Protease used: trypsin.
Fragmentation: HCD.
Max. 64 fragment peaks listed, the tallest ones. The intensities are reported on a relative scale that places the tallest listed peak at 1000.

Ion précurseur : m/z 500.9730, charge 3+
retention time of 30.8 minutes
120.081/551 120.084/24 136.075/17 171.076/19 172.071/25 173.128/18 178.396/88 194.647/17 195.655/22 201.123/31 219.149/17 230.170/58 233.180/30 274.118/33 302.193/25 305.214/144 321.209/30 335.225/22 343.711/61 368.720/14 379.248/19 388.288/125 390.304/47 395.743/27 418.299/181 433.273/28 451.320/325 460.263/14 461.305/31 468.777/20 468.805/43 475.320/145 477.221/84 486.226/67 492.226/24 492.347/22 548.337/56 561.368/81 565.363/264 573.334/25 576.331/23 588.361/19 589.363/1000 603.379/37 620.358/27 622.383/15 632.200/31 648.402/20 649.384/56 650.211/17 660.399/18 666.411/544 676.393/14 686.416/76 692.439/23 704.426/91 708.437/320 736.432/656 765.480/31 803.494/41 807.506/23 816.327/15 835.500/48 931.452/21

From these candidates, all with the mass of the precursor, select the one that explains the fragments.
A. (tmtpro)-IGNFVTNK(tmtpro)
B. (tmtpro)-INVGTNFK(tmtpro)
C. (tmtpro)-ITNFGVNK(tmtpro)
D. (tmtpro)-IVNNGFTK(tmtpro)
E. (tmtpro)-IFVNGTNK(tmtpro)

The answer is A. The number of matched b and y ions is 9 for A, 2 for B, 3 for C, 2 for D and 6 for E.

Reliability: 99%
Peak assignments: 589.363 (b3); 736.432 (b4); 120.081 (immonium F); 666.411 (y3); 451.320 (y1); 708.437 (a4); 565.363 (y2); 418.299 (b1); 475.320 (b2); 305.214 (cleaved tag); 561.368 (a3); 649.384 (y3-17); 548.337 (y2-17); 835.500 (b5); 390.304 (a1); 765.480 (y4); 201.123 (internal-VT); 172.071 (internal-GN); 807.506 (a5); 648.402 (y3-18); 173.128 (internal-VT-28)